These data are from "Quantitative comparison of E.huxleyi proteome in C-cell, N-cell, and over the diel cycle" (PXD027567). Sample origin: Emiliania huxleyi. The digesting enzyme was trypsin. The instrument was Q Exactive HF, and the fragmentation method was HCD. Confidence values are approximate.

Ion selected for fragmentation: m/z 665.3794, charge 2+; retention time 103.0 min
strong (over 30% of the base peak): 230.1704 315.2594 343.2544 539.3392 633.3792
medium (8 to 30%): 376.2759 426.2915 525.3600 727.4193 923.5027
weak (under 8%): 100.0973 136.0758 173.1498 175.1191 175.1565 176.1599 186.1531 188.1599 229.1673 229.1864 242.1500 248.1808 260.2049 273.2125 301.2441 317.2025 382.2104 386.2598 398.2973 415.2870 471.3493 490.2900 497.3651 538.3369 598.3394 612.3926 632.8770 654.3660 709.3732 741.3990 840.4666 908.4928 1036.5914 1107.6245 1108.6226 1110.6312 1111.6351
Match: [+229.1629]-LM[+15.9949]VSDYK[+229.1629]
Reliability: 99%
Could also be: none close
Chemical formula: C54[13C]8H102N10[15N]2O17S; Calculated mass: 1328.7416 Da
Fragment annotation: imm. Y at 136.0758, cleaved tag at 230.1704, a1 at 315.2594, b1 at 343.2544, y1 at 376.2759, b2-CH4SO at 426.2915, b2 at 490.2900, b3-CH4SO at 525.3600, y2 at 539.3392, b4-CH4SO at 612.3926, precursor-CH4SO²⁺ at 633.3792, y3 at 654.3660, b5-CH4SO at 727.4193, y4 at 741.3990, y5 at 840.4666, y6-CH4SO at 923.5027